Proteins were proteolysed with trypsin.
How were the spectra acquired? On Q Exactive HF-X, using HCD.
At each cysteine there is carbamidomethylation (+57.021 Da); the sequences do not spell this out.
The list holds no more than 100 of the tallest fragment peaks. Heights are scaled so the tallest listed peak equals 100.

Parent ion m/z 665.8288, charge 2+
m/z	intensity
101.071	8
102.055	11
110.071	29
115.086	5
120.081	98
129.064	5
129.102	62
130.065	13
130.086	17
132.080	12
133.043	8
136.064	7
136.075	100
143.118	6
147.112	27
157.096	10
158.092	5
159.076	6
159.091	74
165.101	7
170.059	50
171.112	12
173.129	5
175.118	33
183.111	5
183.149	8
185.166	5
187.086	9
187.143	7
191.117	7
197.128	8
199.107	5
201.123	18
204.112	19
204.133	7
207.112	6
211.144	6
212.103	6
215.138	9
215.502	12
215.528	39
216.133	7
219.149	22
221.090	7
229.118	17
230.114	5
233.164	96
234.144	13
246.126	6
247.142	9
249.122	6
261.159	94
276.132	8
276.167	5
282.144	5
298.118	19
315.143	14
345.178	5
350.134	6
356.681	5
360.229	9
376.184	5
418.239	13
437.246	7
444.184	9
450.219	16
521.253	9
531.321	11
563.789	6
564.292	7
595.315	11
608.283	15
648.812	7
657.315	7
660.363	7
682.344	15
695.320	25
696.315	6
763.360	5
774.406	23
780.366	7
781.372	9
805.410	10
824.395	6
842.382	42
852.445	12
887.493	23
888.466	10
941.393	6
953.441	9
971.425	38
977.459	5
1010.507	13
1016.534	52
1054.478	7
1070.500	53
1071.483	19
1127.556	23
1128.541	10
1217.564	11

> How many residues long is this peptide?
It has 12 residues.

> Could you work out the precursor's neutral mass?
1329.643 Da, from (m/z − 1.00728) × 2.

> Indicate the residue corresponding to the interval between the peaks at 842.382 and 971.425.
They sit 129.043 apart, and that matches glutamate (E) (residue mass 129.043).

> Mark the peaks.
147.112 y1; 234.144 y2; 450.219 y4; 521.253 y5; 608.283 y6; 695.320 y7; 842.382 y8; 971.425 y9; 1070.500 y10; 1217.564 y11; 261.159 b2; 360.229 b3; 129.102 y1-H2O; 130.086 y1-NH3; 216.133 y2-H2O; 345.178 y3-H2O; 233.164 a2; 657.315 precursor-NH3++; 376.184 internal FVE; 102.055 imm E; 120.081 imm F

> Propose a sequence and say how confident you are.
IFVEFSSASESK
P(correct): 0.99